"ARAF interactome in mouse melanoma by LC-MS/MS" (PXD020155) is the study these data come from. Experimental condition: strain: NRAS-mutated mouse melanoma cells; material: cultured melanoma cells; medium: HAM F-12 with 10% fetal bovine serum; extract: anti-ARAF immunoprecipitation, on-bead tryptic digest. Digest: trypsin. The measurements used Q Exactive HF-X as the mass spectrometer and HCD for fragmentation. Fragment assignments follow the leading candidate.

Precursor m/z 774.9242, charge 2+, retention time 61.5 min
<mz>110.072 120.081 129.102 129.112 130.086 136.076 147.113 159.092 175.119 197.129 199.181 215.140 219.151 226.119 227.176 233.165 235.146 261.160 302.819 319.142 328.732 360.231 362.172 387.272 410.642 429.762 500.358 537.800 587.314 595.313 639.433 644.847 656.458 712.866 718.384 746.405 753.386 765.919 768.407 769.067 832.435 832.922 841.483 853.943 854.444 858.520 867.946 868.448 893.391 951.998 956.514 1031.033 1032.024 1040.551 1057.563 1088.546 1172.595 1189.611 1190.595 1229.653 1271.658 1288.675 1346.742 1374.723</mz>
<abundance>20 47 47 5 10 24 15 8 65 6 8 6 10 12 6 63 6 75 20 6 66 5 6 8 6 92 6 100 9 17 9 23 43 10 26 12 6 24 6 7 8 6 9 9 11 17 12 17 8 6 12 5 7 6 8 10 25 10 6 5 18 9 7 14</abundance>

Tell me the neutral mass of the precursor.
1547.834 Da, calculated as (m/z − 1.00728) × 2.

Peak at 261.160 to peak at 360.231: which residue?
The peaks are 99.071 apart, matching valine (V) with residue mass 99.068.

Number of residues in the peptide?
A total of 13 residues.

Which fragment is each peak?
  537.800 y9++
  429.762 y7++
  261.160 b2
  175.119 y1
  233.165 a2
  120.081 Imm-F
  656.458 y5
  718.384 y12++
  1172.595 y10-NH3
  765.919 prec-H2O++
  644.847 y11++
  1271.658 y11-NH3
  595.313 y10++
  858.520 y7
  1374.723 b12
  956.514 y8-NH3
  1189.611 y10
  841.483 y7-NH3
  639.433 y5-NH3
  1057.563 y9-NH3
  387.272 y3
  893.391 b8
  1346.742 a12
  362.172 int FVD
  129.112 Imm-R
  360.231 b3

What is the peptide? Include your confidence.
IFVDTDSDIRLVR
Estimated probability: 99%
Competing matches: nothing close

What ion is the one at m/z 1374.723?
m/z 1374.723 is assigned as b12, that is, the first 12 residues (IFVDTDSDIRLV), charge 1+.

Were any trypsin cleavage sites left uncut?
The sequence shows 1: after R10.

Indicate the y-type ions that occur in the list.
y1, y3, y5, y7, y9, y10, y11 and y12.